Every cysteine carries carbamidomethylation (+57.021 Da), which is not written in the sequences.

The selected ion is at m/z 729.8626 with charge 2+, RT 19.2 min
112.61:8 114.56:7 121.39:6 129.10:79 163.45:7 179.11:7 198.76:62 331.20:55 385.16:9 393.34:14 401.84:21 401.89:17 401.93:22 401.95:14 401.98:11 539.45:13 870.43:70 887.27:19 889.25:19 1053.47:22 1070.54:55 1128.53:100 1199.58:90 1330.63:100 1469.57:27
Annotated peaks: no ion series assigned
Leading candidate: no reliable match

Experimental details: Sample from Schistosoma mansoni. Sample conditions: material: esophageal fragment of adult worm; time: adult, 45 days after mouse infection. Digestion was done with trypsin. Measurements were performed with Q Exactive HF as the instrument.